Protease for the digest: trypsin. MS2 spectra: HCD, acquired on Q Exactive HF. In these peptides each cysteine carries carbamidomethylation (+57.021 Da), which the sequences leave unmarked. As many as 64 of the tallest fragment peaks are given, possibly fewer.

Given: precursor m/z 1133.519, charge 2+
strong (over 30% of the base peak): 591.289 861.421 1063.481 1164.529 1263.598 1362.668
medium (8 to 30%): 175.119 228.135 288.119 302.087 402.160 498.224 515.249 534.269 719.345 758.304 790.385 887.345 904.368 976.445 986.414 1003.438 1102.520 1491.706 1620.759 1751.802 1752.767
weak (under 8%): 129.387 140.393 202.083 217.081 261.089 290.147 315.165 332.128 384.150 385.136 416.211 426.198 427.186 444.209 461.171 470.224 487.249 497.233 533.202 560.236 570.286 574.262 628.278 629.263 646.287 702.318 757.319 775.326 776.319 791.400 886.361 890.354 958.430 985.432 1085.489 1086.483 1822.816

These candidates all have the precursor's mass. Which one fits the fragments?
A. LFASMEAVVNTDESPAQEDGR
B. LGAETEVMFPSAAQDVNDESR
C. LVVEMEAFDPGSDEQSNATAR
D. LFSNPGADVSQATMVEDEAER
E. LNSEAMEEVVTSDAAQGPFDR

E; LNSEAMEEVVTSDAAQGPFDR. b and y ions matched in the spectrum: 2 for A, 2 for B, 1 for C, 2 for D and 25 for E.

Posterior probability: 0.98
Ions assigned: {"1164.529": "y11", "1263.598": "y12", "591.289": "y5", "1063.481": "y10", "1362.668": "y13", "861.421": "y8", "976.445": "y9", "1491.706": "y14", "719.345": "y6", "790.385": "y7", "534.269": "y4", "1620.759": "y15", "1003.438": "b9", "1751.802": "y16", "402.160": "int(NSEA)", "175.119": "y1", "986.414": "b9-NH3", "904.368": "b8", "288.119": "int(SEA)", "228.135": "b2", "887.345": "b8-NH3", "758.304": "b7-NH3", "515.249": "b5", "1102.520": "b10", "498.224": "b5-NH3", "315.165": "b3", "497.233": "b5-H2O", "426.198": "b4-H2O", "1822.816": "y17", "775.326": "b7", "444.209": "b4", "629.263": "b6-NH3", "702.318": "y6-NH3", "646.287": "b6", "461.171": "int(EAME)", "985.432": "b9-H2O", "886.361": "b8-H2O", "958.430": "y9-H2O", "202.083": "int(NS)", "757.319": "b7-H2O", "1086.483": "b10-NH3 isotope", "1085.489": "b10-NH3", "427.186": "b4-NH3", "332.128": "int(EAM)", "487.249": "a5", "290.147": "y2", "261.089": "int(ME)", "416.211": "a4", "217.081": "int(SE)", "628.278": "b6-H2O", "574.262": "y5-NH3"}